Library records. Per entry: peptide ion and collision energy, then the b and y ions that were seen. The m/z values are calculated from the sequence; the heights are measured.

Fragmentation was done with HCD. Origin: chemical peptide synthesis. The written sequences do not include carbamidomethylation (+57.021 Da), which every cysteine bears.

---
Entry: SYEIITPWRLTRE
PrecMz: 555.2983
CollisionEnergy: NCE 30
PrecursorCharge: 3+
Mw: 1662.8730
x: [148.060, 251.103, 380.145, 479.267, 493.229, 529.791, 586.333, 642.875, 707.396, 788.928]
rel_int: [50, 180, 120, 80, 20, 170, 460, 509, 999, 40]
ann: ["y1", "b2", "b3", "y7++", "b4", "y8++", "y9++", "y10++", "y11++", "y12++"]

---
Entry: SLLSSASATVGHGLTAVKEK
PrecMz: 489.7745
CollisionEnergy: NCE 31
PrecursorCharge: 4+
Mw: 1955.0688
x: [147.113, 201.123, 276.155, 314.207, 401.239, 404.250, 437.586, 491.788, 503.319, 520.298, 569.833, 574.356, 620.356, 655.875, 675.404, 699.391, 734.910, 778.426, 788.488, 818.425, 821.942, 845.509, 982.568, 1039.589, 1138.658]
rel_int: [100, 999, 160, 90, 20, 180, 10, 150, 50, 240, 210, 60, 450, 370, 110, 829, 420, 500, 40, 20, 390, 240, 90, 210, 50]
ann: ["y1", "b2", "y2", "b3", "b4", "y3", "y13+++", "y9++", "y4", "y10++", "y11++", "y5", "y12++", "y13++", "y6", "y14++", "y15++", "y16++", "y7", "b9", "y17++", "y8", "y9", "y10", "y11"]

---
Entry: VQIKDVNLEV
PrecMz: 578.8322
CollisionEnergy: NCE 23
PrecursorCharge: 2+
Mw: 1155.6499
x: [118.086, 228.134, 247.129, 341.218, 342.208, 360.213, 399.229, 455.771, 469.313, 474.256, 520.293, 529.298, 584.340, 683.409, 797.452, 816.446, 910.536, 929.530, 1039.578, 1057.589]
rel_int: [130, 609, 300, 140, 10, 70, 220, 549, 20, 20, 999, 30, 40, 250, 609, 130, 919, 420, 270, 20]
ann: ["y1", "b2", "y2", "b3", "b6++", "y3", "b7++", "b8++", "b4", "y4", "b9++", "y9++", "b5", "b6", "b7", "y7", "b8", "y8", "b9", "y9"]

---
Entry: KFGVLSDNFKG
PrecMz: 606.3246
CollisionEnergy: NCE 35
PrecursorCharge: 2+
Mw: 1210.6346
x: [204.134, 276.171, 333.192, 351.203, 432.261, 465.246, 545.345, 580.273, 632.377, 667.305, 747.404, 780.389, 861.446, 936.479, 1008.515, 1083.547]
rel_int: [999, 705, 118, 176, 235, 294, 176, 118, 59, 294, 176, 294, 294, 470, 235, 235]
ann: ["y2", "b2", "b3", "y3", "b4", "y4", "b5", "y5", "b6", "y6", "b7", "y7", "b8", "y9", "b9", "y10"]